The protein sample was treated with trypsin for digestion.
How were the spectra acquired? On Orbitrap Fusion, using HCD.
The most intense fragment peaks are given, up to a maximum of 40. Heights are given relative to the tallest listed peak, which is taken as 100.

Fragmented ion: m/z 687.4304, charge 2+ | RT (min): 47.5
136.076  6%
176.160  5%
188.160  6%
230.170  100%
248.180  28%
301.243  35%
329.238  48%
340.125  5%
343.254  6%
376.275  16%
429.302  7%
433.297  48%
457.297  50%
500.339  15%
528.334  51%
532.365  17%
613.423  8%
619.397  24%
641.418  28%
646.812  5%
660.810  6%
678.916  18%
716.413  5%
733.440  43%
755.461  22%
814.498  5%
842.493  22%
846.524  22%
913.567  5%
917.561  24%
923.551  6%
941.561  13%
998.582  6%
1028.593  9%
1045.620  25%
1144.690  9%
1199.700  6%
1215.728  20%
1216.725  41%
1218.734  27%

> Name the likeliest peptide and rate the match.
[+229.1629]-VQAINSVGK[+229.1629]
P(correct): 99%

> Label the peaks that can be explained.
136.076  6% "none"
176.160  5% "none"
188.160  6% "none"
230.170  100% "cleaved tag"
248.180  28% "none"
301.243  35% "a1"
329.238  48% "b1"
340.125  5% "none"
343.254  6% "none"
376.275  16% "y1"
429.302  7% "a2"
433.297  48% "y2"
457.297  50% "b2"
500.339  15% "a3"
528.334  51% "b3"
532.365  17% "y3"
613.423  8% "a4"
619.397  24% "y4"
641.418  28% "b4"
646.812  5% "none"
660.810  6% "none"
678.916  18% "precursor-NH3^2"
716.413  5% "y5-NH3"
733.440  43% "y5"
755.461  22% "b5"
814.498  5% "a6"
842.493  22% "b6"
846.524  22% "y6"
913.567  5% "a7"
917.561  24% "y7"
923.551  6% "b7-H2O"
941.561  13% "b7"
998.582  6% "b8"
1028.593  9% "y8-NH3"
1045.620  25% "y8"
1144.690  9% "none"
1199.700  6% "none"
1215.728  20% "none"
1216.725  41% "none"
1218.734  27% "none"

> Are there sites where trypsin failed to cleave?
Zero missed sites.

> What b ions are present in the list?
b1, b2, b3, b4, b5, b6, b7 and b8.